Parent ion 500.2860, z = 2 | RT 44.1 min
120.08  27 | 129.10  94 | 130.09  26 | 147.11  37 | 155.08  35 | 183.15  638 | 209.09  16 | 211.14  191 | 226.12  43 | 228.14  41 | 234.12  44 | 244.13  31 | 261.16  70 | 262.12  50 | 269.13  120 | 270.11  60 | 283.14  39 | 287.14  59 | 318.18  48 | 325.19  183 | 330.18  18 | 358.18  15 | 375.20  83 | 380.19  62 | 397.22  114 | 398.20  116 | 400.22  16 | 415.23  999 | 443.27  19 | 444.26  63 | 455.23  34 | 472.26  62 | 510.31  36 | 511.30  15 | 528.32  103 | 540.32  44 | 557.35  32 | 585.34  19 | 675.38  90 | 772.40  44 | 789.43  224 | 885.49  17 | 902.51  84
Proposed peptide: PLNFLPGNK - almost certain
PTMs: none; Molecular formula: C47H74N12O12; Calculated mass: 998.5549 Da; Precursor mass error: +2.5 ppm; Bond coverage: 8 of 8; Precursor neutral mass: 998.557 Da
Labelled peaks: 120.08: immonium F | 129.10: y1-H2O | 130.09: y1-NH3 | 147.11: y1 | 155.08: internal PG | 183.15: a2 | 211.14: b2 | 228.14: internal LN | 234.12: internal NF-CO | 244.13: y2-NH3 | 261.16: y2 | 262.12: internal NF | 269.13: internal PGN | 318.18: y3 | 325.19: b3 | 375.20: internal LNF | 397.22: y4-H2O | 398.20: y4-NH3 | 415.23: y4 | 444.26: a4 | 455.23: b4-NH3 | 472.26: b4 | 528.32: y5 | 557.35: a5 | 585.34: b5 | 675.38: y6 | 772.40: y7-NH3 | 789.43: y7 | 885.49: y8-NH3 | 902.51: y8

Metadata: Sample from Homo sapiens. Which fragmentation method? HCD.